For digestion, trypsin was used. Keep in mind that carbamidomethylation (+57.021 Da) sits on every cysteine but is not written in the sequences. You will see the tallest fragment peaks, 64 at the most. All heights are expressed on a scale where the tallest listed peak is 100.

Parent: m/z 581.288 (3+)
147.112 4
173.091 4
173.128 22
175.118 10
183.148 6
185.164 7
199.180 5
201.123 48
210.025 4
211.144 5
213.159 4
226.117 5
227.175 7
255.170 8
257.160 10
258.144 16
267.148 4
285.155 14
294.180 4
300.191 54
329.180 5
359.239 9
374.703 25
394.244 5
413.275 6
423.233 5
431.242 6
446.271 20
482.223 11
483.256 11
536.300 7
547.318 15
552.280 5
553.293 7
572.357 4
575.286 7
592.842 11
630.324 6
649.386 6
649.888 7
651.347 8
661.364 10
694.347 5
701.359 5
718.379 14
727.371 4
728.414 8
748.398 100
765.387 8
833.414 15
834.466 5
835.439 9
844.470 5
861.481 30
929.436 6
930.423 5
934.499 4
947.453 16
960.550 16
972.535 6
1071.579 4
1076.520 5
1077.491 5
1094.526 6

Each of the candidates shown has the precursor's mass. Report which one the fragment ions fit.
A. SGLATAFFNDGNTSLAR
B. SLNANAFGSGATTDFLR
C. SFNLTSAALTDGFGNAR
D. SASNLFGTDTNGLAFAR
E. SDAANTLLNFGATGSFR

Candidate A, SGLATAFFNDGNTSLAR. Per candidate, the matched b and y ions number 11 for A, 3 for B, 1 for C, 3 for D and 1 for E.

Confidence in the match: 99%
Assigned peaks:
y1	175.12
y3	359.24
y4	446.27
y5	547.32
y6	661.36
y7	718.38
y8	833.41
y9	947.45
y10	1094.53
y16 3+	552.28
b3	258.14
b4	329.18
y7-NH3	701.36
y9-H2O	929.44
y9-NH3	930.42
y10-H2O	1076.52
y10-NH3	1077.49
b6-H2O	483.26
b7-H2O	630.32
precursor-H2O 3+	575.29